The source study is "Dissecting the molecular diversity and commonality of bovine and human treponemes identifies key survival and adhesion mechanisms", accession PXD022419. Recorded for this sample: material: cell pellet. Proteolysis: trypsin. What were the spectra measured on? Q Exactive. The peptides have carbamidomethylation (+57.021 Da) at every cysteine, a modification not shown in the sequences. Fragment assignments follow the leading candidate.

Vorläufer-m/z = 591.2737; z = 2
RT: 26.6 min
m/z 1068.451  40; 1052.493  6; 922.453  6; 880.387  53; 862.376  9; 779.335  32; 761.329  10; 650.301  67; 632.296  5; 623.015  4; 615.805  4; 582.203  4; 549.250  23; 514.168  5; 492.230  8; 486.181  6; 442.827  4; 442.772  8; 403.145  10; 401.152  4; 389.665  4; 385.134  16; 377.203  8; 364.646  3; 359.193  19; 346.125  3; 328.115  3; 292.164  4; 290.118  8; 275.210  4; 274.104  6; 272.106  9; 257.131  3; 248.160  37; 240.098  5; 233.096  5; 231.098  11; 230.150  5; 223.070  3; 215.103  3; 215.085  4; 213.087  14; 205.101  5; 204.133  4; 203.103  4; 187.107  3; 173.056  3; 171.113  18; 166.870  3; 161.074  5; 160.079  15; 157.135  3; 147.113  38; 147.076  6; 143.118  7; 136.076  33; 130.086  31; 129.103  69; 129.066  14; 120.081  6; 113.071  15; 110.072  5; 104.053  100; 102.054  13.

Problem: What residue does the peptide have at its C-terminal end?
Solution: Lysine, i.e. K.

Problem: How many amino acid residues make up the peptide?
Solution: 11 residues long.

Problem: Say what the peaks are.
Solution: [(102.054, "E immonium"), (104.053, "M immonium"), (129.103, "y1-H2O"), (130.086, "y1-NH3"), (143.118, "a2"), (147.113, "y1"), (171.113, "b2"), (173.056, "int GD"), (203.103, "int TE-CO"), (205.101, "int MT-CO"), (213.087, "int TE-H2O"), (215.085, "int MT-H2O"), (230.150, "y2-H2O"), (231.098, "int TE"), (233.096, "int MT"), (248.160, "y2"), (272.106, "int GMT-H2O"), (274.104, "int TGD"), (290.118, "int GMT"), (328.115, "int DET-H2O"), (346.125, "int DET"), (359.193, "y3-H2O"), (377.203, "y3"), (403.145, "int ETGD"), (492.230, "y4"), (549.250, "y5"), (632.296, "y6-H2O"), (650.301, "y6"), (761.329, "y7-H2O"), (779.335, "y7"), (862.376, "y8-H2O"), (880.387, "y8"), (1068.451, "y10")]

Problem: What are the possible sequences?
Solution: LGMTETGDETK [99%]

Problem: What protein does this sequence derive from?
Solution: Solute-binding protein family 5 domain-containing protein (TPHV1_70020, A0A0B7GZT4, Treponema phagedenis), residues 176 to 186; it is shared, with other genes numbering 1.

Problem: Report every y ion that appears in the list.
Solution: y1, y2, y3, y4, y5, y6, y7, y8 and y10.

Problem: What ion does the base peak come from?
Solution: The ion M immonium gives the peak at m/z 104.053; it corresponds to the immonium ion of methionine.

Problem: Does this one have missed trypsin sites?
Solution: None present.